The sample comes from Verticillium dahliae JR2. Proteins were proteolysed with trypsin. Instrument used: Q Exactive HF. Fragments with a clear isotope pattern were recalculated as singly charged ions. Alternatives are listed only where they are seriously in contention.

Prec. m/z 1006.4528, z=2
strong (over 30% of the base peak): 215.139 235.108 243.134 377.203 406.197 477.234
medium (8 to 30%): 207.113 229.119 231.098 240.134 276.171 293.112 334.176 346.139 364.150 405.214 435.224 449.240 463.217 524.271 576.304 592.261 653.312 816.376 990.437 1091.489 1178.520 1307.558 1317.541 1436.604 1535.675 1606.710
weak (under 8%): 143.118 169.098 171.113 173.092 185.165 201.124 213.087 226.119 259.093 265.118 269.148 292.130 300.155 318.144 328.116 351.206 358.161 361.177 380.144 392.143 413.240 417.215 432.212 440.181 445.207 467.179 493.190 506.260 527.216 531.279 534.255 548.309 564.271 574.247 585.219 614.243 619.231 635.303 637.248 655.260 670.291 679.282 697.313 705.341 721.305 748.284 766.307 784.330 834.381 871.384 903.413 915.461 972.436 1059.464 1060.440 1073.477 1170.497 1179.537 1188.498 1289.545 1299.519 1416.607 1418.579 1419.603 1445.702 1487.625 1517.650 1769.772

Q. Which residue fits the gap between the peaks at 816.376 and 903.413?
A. The two peaks differ by 87.037; this matches serine (S), residue mass 87.032.

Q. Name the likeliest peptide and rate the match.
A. {"IEYAVEESTSSYEFKET": "99%"}

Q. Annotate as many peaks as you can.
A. y3 +KET at 377.203 | y4 +F at 524.271 | y5 +E at 653.312 | y6 +Y at 816.376 | y7 +S at 903.413 | y8 +S at 990.437 | y9 +T at 1091.489 | y10 +S at 1178.520 | y11 +E at 1307.558 | y12 +E at 1436.604 | y13 +V at 1535.675 | y14 +A at 1606.710 | y15 +Y at 1769.772 | b2 +IE at 243.134 | b3 +Y at 406.197 | b4 +A at 477.234 | b5 +V at 576.304 | b6 +E at 705.341 | b7 +E at 834.381 | y2-H2O at 231.098 | y4-H2O at 506.260 | y5-H2O at 635.303 | y8-H2O at 972.436 | y9-H2O at 1073.477 | y11-H2O at 1289.545 | y13-H2O at 1517.650 | a2 at 215.139 | a4 at 449.240 | a5 at 548.309 | internal AV-CO at 143.118 | internal AV at 171.113 | internal VE-CO at 201.124 | internal YA-CO at 207.113 | internal VE at 229.119 | internal YA at 235.108 | internal EE at 259.093 | internal EY-CO at 265.118 | internal FK at 276.171 | internal EY at 293.112 | internal AVE at 300.155 | internal YAV at 334.176 | internal EYA-H2O at 346.139 | internal VEE at 358.161 | internal EYA at 364.150 | internal SYE at 380.144 | internal EFK at 405.214 | internal YEF at 440.181 | internal EYAV at 463.217 | internal SSYE at 467.179 | internal SYEF at 527.216 | internal EFKE at 534.255

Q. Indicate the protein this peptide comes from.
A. Fumarylacetoacetase-like C-terminal domain-containing protein (BJF96_g1982, A0AA45AQ68), residues 225 to 241 (shared; other genes: 1).

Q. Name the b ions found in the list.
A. b2, b3, b4, b5, b6 and b7.

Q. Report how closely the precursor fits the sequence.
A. Referenced to the computed m/z of 1006.4546, the error is -1.8 ppm.

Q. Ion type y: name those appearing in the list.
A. y3, y4, y5, y6, y7, y8, y9, y10, y11, y12, y13, y14 and y15.